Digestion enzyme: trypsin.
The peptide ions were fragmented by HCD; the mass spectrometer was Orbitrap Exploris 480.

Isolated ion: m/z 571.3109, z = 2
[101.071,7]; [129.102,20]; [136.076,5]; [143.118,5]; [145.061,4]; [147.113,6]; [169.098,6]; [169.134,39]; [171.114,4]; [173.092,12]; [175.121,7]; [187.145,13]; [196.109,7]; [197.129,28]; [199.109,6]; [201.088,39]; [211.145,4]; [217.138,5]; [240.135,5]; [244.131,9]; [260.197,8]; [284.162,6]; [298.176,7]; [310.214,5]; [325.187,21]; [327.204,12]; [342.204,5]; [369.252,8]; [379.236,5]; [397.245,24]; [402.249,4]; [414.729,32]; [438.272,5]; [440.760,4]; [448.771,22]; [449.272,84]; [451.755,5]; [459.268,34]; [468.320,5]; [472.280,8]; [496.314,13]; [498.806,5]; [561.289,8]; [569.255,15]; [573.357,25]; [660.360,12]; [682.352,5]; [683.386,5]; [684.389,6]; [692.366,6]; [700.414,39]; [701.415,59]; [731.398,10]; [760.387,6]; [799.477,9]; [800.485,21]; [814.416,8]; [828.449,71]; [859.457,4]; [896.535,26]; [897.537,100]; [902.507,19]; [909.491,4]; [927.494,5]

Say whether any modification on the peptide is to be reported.
Negative.

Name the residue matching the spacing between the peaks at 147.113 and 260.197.
With a residue mass of 113.084, leucine or isoleucine (L/I) matches the gap of 113.084.

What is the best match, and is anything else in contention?
AEIPAVGEDIK
Estimated confidence: 0.99

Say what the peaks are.
147.113 = y1; 260.197 = y2; 561.289 = y5; 660.360 = y6; 731.398 = y7; 828.449 = y8; 414.729 = y8(2+); 201.088 = b2; 129.102 = y1-H2O; 173.092 = a2
Likely also present: SGVPVQIGGGIR, charge 2, m/z 570.33; its peaks: 145.061 = b2; 175.121 = y1; 244.131 = b3; 402.249 = y4; 459.268 = y5; 700.414 = y7; 799.477 = y8; 896.535 = y9